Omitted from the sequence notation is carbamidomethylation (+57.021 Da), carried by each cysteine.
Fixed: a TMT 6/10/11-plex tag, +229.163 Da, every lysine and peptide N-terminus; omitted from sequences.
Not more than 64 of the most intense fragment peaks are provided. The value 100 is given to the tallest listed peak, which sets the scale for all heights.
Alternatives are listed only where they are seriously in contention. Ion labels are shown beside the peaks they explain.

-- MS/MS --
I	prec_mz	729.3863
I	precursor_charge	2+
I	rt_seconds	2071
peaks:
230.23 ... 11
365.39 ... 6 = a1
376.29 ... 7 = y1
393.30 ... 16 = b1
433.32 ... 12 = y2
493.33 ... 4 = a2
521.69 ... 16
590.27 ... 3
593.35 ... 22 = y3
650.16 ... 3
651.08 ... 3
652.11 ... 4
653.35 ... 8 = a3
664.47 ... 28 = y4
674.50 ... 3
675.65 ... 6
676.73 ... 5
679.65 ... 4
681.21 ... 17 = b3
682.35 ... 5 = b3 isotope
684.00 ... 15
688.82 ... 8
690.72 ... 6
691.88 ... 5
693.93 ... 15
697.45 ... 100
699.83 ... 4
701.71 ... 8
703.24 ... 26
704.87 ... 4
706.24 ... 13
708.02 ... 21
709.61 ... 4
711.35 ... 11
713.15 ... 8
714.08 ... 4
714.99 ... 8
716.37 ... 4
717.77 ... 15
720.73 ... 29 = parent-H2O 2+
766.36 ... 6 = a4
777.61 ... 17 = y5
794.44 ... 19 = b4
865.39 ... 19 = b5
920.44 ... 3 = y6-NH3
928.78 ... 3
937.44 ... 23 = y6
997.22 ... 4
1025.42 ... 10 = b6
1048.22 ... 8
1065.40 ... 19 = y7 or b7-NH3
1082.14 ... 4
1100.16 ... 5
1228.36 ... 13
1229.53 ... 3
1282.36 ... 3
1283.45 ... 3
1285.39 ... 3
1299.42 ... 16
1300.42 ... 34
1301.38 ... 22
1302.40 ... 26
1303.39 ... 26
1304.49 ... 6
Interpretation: YQCLACGK, 99%
Chemical formula: C57[13C]8H106N14[15N]2O17S2 | Calculated mass: 1456.7572 Da | Cleavages seen: 7 of 7 | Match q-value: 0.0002 | From protein: Transcriptional regulator Kaiso (ZBTB33, Q86T24) | Species: Homo sapiens | Precursor neutral mass: 1456.758 Da | Stretches of unproven order: none

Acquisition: Species of origin: Homo sapiens. The sample: run type: fraction series; material: hiPSC-derived pancreatic endocrine cells and adult pancreatic islets (mixed in TMT pool); extract: basic pH reversed-phase peptide fraction. The sample was digested using trypsin. Run on Orbitrap Fusion, fragmented with CID. Low-resolution MS/MS; allow 0.5 m/z on fragment masses.